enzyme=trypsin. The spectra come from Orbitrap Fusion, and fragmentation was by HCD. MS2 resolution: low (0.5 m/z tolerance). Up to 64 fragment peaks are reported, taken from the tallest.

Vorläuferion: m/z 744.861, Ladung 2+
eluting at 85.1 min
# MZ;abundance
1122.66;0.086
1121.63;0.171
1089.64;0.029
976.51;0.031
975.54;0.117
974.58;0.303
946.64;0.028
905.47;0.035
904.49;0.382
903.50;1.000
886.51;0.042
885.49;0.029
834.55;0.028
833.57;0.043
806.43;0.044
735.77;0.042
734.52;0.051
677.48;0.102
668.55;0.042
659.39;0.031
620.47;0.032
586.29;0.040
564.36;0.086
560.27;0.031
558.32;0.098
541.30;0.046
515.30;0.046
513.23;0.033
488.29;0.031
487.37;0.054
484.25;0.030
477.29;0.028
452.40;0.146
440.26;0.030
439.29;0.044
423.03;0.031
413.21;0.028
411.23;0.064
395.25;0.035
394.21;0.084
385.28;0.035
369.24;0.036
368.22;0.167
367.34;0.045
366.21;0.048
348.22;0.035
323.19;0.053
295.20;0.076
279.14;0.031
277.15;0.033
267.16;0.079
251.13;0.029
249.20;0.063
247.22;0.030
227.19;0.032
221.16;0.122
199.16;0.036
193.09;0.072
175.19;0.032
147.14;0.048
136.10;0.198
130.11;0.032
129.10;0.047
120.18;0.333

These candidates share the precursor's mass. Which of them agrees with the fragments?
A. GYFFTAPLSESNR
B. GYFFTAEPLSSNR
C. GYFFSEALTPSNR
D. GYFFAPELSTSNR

Answer: D
Number of matched b and y ions: 7 for A, 7 for B, 7 for C and 14 for D.

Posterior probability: 99%
Marked peaks: 903.50 y8, 904.49 y8 isotope, 120.18 imm. F, 974.58 y9, 136.10 imm. Y, 1121.63 y10, 368.22 b3, 452.40 y8²⁺, 221.16 b2, 975.54 y9 isotope, 677.48 y6, 558.32 a5, 564.36 y5, 1122.66 y10 isotope, 193.09 a2, 487.37 a4, 515.30 b4, 806.43 y7, 886.51 y8-NH3, 586.29 b5, 369.24 b3 isotope, 175.19 y1, 659.39 y6-H2O, 885.49 y8-H2O, 477.29 y4